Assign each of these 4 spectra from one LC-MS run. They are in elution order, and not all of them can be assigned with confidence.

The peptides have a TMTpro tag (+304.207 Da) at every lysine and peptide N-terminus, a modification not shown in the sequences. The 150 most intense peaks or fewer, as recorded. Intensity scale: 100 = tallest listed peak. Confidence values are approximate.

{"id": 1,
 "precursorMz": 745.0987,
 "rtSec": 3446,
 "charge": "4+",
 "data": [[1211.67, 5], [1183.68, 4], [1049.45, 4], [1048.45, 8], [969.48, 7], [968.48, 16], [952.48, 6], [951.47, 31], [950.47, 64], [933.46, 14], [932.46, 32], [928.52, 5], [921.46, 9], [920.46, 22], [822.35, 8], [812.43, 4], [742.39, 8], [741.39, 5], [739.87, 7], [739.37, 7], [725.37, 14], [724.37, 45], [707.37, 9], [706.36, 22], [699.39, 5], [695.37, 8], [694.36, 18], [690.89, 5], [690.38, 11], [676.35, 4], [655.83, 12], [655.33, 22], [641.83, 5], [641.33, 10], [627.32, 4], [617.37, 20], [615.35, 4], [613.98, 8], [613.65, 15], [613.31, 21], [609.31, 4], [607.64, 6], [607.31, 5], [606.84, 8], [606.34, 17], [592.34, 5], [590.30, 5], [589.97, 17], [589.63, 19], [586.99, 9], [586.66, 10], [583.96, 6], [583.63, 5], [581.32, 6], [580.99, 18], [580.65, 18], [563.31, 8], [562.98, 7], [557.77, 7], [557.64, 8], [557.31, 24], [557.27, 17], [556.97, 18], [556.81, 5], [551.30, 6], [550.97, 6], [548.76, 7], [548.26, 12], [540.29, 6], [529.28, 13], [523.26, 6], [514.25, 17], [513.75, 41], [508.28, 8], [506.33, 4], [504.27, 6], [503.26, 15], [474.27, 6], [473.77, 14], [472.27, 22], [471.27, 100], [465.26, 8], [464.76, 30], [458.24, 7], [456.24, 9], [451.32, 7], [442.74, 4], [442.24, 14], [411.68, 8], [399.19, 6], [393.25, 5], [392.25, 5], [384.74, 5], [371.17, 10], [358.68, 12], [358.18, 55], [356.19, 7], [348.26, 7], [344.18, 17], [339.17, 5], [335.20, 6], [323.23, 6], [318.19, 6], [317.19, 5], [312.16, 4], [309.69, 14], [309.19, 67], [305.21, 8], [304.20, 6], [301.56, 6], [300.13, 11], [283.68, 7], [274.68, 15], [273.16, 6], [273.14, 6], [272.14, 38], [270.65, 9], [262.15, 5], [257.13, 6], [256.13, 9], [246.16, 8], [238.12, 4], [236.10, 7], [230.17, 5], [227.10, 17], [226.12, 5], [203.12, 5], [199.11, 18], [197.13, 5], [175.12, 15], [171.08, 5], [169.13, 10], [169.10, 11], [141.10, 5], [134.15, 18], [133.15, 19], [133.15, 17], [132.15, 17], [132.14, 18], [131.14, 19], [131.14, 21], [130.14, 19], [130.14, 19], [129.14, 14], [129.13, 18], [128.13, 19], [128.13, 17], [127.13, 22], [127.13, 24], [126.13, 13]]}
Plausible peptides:
1) SRS(ph)PVDSPVPASM(ox)FAPEPSS(ph)PGAAR (prob. 90%)
Molecular formula: C115[13C]7H196N32[15N]2O46P2S; Share of listed intensity explained: 62%
Identified fragments: 126.13: reporter ion, 127.13: reporter ion, 127.13: reporter ion, 128.13: reporter ion, 128.13: reporter ion, 129.13: reporter ion, 129.14: reporter ion, 130.14: reporter ion, 130.14: reporter ion, 131.14: reporter ion, 131.14: reporter ion, 132.14: reporter ion, 132.15: reporter ion, 133.15: reporter ion, 133.15: reporter ion, 134.15: reporter ion, 141.10: int. PA-CO, 169.10: int. PA, 169.13: int. PV-CO, 175.12: y1, 197.13: int. PV, 199.11: int. PE-CO, 226.12: int. PGA, 227.10: int. PE, 238.12: int. PAS-H2O, 246.16: y2, 256.13: int. PAS, 270.65: y6-H3PO4(2+), 274.68: b2(2+), 305.21: intact tag, 309.19: b3-H3PO4(2+), 309.69: b3-H3PO4(2+) isotope, 312.16: int. PVD, 317.19: y3, 358.18: b3(2+), 358.68: b3(2+) isotope, 392.25: b1, 399.19: int. PVDS, 411.68: y8(2+), 456.24: b5(2+), 464.76: b6-H3PO4(2+), 465.26: b6-H3PO4(2+) isotope, 471.27: y5, 472.27: y5 isotope, 508.28: b7-H3PO4(2+), 513.75: b6(2+), 514.25: b6(2+) isotope, 540.29: y6-H3PO4, 548.26: b7-H2O(2+), 548.76: b7-H2O(2+) isotope, 556.81: b8-H3PO4(2+), 557.27: b7(2+), 557.77: b7(2+) isotope, 606.34: b9-H3PO4(2+), 606.84: b9-H3PO4(2+) isotope, 617.37: b3-H3PO4, 627.32: y7-H3PO4, 655.33: b9(2+), 655.83: b9(2+) isotope, 690.38: b11-H3PO4(2+), 690.89: b11-H3PO4(2+) isotope, 724.37: y8-H3PO4, 725.37: y8-H3PO4 isotope, 739.37: b11(2+), 739.87: b11(2+) isotope, 822.35: y8, 928.52: b6-H3PO4, 950.47: y10-H3PO4, 951.47: y10-H3PO4 isotope, 952.48: y10-H3PO4 2nd isotope, 1048.45: y10, 1049.45: y10 isotope, 1211.67: b9-H3PO4

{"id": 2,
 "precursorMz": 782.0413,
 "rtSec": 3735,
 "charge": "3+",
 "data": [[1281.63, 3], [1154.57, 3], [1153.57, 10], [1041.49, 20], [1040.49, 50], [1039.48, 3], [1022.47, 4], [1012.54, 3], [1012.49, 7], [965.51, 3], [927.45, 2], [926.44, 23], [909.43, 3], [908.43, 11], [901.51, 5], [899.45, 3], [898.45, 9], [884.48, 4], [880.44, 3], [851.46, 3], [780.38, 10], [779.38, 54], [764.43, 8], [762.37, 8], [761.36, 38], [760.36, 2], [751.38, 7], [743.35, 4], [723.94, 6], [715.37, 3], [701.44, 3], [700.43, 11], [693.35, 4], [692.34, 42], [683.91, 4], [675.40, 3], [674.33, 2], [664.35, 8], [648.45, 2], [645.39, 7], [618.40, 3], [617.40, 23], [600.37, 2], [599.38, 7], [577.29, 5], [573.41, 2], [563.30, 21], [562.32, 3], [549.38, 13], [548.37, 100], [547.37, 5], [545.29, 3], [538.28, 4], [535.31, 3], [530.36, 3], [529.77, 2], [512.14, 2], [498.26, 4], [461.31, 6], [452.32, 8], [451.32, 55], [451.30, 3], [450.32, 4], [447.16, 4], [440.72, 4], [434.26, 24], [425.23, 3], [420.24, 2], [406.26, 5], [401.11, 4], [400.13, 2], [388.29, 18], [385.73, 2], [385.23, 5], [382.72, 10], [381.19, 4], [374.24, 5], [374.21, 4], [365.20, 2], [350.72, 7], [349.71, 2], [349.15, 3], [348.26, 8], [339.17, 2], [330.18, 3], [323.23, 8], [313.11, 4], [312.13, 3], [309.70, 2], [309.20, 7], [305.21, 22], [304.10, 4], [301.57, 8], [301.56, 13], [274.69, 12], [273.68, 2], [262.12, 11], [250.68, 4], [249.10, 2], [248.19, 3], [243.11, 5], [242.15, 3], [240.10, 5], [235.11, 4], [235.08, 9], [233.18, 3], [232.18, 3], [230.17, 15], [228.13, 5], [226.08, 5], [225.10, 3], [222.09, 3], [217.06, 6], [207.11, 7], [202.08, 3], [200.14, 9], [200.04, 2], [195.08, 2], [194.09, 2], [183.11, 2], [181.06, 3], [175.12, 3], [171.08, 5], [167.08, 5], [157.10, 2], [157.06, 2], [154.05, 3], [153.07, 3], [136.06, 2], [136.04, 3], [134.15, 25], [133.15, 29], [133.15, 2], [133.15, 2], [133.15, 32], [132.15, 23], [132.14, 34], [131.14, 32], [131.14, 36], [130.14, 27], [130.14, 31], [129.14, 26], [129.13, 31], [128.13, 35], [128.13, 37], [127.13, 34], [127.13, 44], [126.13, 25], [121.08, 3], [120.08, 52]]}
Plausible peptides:
1) EEESFNIQNSM(ox)S(ph)PK (prob. 99%)
Molecular formula: C84[13C]14H157N20[15N]4O37PS; Share of listed intensity explained: 80%
Identified fragments: 120.08: immonium F, 121.08: immonium F isotope, 126.13: reporter ion, 127.13: reporter ion, 127.13: reporter ion, 128.13: reporter ion, 128.13: reporter ion, 129.13: reporter ion, 129.14: reporter ion, 130.14: reporter ion, 130.14: reporter ion, 131.14: reporter ion, 131.14: reporter ion, 132.14: reporter ion, 132.15: reporter ion, 133.15: reporter ion, 133.15: reporter ion, 133.15: reporter ion, 133.15: reporter ion, 134.15: reporter ion, 200.14: int. NI-CO, 202.08: int. NS, 207.11: int. SF-CO, 217.06: int. SM(ox)-H2O, 228.13: int. NI, 235.08: int. SM(ox), 235.11: int. SF, 242.15: int. IQ, 243.11: int. QN, 262.12: int. FN, 274.69: y2(2+), 305.21: intact tag, 309.20: y3-H3PO4(2+), 309.70: y3-H3PO4(2+) isotope, 349.15: int. SFN, 382.72: y4-H3PO4(2+), 406.26: a1, 434.26: b1, 451.32: y1, 452.32: y1 isotope, 530.36: y2-H2O, 535.31: a2, 545.29: b2-H2O, 548.37: y2, 549.38: y2 isotope, 563.30: b2, 617.40: y3-H3PO4, 618.40: y3-H3PO4 isotope, 664.35: a3, 674.33: b3-H2O, 692.34: b3, 693.35: b3 isotope, 715.37: y3, 751.38: a4, 761.36: b4-H2O, 762.37: b4-H2O isotope, 764.43: y4-H3PO4, 779.38: b4, 780.38: b4 isotope, 851.46: y5-H3PO4, 898.45: a5, 899.45: a5 isotope, 908.43: b5-H2O, 909.43: b5-H2O isotope, 926.44: b5, 927.45: b5 isotope, 965.51: y6-H3PO4, 1012.49: a6, 1022.47: b6-H2O, 1040.49: b6, 1041.49: b6 isotope, 1153.57: b7, 1154.57: b7 isotope, 1281.63: b8

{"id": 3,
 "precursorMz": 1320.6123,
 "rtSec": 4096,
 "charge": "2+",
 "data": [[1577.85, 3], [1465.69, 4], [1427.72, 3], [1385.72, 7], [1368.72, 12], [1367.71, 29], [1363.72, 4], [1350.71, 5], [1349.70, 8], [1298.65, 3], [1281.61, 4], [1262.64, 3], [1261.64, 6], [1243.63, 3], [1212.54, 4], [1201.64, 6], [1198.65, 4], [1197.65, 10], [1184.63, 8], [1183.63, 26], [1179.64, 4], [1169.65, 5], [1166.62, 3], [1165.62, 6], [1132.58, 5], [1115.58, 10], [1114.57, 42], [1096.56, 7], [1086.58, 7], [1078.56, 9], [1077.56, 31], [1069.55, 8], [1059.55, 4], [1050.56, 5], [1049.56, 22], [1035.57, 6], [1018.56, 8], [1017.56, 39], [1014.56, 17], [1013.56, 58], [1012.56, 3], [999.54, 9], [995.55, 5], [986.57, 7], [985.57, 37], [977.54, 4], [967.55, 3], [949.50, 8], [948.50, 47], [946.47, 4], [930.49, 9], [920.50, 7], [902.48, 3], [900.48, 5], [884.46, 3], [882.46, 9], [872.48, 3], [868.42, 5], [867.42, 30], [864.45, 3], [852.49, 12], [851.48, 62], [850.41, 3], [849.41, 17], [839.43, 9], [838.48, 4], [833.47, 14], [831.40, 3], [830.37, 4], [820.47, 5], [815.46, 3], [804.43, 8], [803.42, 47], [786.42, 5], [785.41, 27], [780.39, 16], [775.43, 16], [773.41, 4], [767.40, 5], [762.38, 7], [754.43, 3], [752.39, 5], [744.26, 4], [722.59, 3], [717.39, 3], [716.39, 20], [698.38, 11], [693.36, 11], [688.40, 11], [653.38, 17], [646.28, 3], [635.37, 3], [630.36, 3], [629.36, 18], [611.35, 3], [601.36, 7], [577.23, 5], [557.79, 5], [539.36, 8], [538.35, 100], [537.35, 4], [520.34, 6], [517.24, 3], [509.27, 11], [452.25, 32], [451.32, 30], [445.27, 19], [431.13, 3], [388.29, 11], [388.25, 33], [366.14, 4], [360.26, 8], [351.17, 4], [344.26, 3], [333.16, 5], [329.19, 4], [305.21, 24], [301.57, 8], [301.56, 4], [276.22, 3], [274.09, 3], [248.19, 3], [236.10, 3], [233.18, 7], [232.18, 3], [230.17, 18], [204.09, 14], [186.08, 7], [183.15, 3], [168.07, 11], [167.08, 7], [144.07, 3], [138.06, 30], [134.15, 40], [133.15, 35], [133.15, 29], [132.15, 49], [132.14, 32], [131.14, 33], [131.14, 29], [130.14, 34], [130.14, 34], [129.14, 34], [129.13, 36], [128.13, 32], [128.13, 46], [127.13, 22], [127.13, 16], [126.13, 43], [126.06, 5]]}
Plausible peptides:
1) M(ox)GPSSSPIPSPS(ph)PS(ph)PTDSK (prob. 50%)
2) M(ox)GPSSSPIPS(ph)PSPS(ph)PTDSK (prob. 50%)
Too few site-determining ions to place the modification firmly.
Identified fragments under the best match: 126.13: reporter ion, 127.13: reporter ion, 127.13: reporter ion, 128.13: reporter ion, 128.13: reporter ion, 129.13: reporter ion, 129.14: reporter ion, 130.14: reporter ion, 130.14: reporter ion, 131.14: reporter ion, 131.14: reporter ion, 132.14: reporter ion, 132.15: reporter ion, 133.15: reporter ion, 133.15: reporter ion, 134.15: reporter ion, 305.21: intact tag, 445.27: b2-CH4SO, 451.32: y1, 452.25: b1, 509.27: b2, 520.34: y2-H2O, 538.35: y2, 539.36: y2 isotope, 629.36: b4-CH4SO, 630.36: b4-CH4SO isotope, 635.37: y3-H2O, 653.38: y3, 693.36: b4, 716.39: b5-CH4SO, 717.39: b5-CH4SO isotope, 752.39: a5, 754.43: y4, 762.38: b5-H2O, 780.39: b5, 803.42: b6-CH4SO, 804.43: b6-CH4SO isotope, 830.37: y12-NH3(2+), 833.47: y5-H2O, 839.43: a6, 849.41: b6-H2O, 850.41: b6-H2O isotope, 851.48: y5, 852.49: y5 isotope, 867.42: b6, 868.42: b6 isotope, 900.48: b7-CH4SO, 920.50: y6-H3PO4, 946.47: b7-H2O, 1013.56: b8-CH4SO, 1014.56: b8-CH4SO isotope, 1017.56: y7-H3PO4, 1018.56: y7-H3PO4 isotope, 1049.56: a8, 1050.56: a8 isotope, 1059.55: b8-H2O, 1077.56: b8, 1078.56: b8 isotope, 1197.65: b10-CH4SO, 1198.65: b10-CH4SO isotope, 1243.63: b10-H2O, 1261.64: b10, 1262.64: b10 isotope, 1281.61: y9-H3PO4, 1427.72: b12-H3PO4, 1465.69: y11-H3PO4

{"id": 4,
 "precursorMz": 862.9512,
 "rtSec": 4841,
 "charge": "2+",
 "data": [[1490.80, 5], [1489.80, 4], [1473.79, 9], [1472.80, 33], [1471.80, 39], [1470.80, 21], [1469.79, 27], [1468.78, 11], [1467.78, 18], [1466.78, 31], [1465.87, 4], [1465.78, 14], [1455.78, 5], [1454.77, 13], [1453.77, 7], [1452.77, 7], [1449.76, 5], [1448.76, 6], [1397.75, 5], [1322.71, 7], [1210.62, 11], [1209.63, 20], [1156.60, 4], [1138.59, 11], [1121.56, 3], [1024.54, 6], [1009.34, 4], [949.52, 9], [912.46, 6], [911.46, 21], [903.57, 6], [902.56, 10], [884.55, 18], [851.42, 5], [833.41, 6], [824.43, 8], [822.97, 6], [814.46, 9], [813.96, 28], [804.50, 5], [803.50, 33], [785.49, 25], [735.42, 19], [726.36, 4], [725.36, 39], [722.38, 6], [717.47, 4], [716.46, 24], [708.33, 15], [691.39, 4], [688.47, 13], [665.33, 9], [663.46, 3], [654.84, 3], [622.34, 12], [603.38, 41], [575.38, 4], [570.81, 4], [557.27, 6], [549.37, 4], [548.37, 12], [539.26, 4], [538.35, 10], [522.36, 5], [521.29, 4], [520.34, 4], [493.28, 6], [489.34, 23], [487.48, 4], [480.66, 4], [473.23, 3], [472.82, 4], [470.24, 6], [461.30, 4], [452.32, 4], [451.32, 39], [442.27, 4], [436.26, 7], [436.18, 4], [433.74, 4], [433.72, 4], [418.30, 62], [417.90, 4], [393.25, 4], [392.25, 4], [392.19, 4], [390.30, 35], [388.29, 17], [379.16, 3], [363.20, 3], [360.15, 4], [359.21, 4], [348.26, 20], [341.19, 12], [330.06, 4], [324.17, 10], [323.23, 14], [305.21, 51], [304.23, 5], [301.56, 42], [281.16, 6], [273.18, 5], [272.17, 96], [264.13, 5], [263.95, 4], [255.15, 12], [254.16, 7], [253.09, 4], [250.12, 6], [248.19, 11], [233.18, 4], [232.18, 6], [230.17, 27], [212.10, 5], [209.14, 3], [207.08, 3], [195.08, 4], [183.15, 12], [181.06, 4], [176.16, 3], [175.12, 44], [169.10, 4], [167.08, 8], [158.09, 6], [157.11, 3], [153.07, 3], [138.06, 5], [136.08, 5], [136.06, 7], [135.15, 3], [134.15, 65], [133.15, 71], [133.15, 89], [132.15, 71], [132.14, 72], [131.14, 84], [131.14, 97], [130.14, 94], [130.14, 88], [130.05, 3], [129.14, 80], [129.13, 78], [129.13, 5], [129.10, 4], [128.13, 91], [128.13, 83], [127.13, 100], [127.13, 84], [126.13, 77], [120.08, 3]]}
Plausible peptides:
1) LANISVPASES(ph)PR (prob. 90%)
2) LANISVPAS(ph)ESPR (prob. 10%)
Too few site-determining ions to place the modification firmly.
Molecular formula: C65[13C]7H123N18[15N]2O26P; Share of listed intensity explained: 72%
Identified fragments under the best match: 126.13: reporter ion, 127.13: reporter ion, 127.13: reporter ion, 128.13: reporter ion, 128.13: reporter ion, 129.13: reporter ion, 129.13: reporter ion, 129.14: reporter ion, 130.14: reporter ion, 130.14: reporter ion, 131.14: reporter ion, 131.14: reporter ion, 132.14: reporter ion, 132.15: reporter ion, 133.15: reporter ion, 133.15: reporter ion, 134.15: reporter ion, 135.15: reporter ion, 157.11: y1-H2O, 158.09: y1-NH3, 169.10: int. PA, 175.12: y1, 254.16: y2-H2O, 255.15: y2-NH3, 272.17: y2, 273.18: y2 isotope, 305.21: intact tag, 341.19: y3-H3PO4, 390.30: a1, 418.30: b1, 470.24: y4-H3PO4, 489.34: b2, 557.27: y5-H3PO4, 575.38: a3, 603.38: b3, 688.47: a4, 716.46: b4, 717.47: b4 isotope, 725.36: y7-H3PO4, 726.36: y7-H3PO4 isotope, 785.49: b5-H2O, 803.50: b5, 804.50: b5 isotope, 813.96: p-H3PO4(2+), 814.46: p-H3PO4(2+) isotope, 824.43: y8-H3PO4, 884.55: b6-H2O, 902.56: b6, 903.57: b6 isotope, 911.46: y9-H3PO4, 912.46: y9-H3PO4 isotope, 1024.54: y10-H3PO4, 1138.59: y11-H3PO4, 1209.63: y12-H3PO4, 1210.62: y12-H3PO4 isotope

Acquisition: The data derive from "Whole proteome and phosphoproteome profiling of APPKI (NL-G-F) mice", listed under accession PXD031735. Organism(s): Mus musculus. Sample conditions: material: brain. Digestion enzyme: trypsin. The measurements used Q Exactive HF as the mass spectrometer and HCD for fragmentation.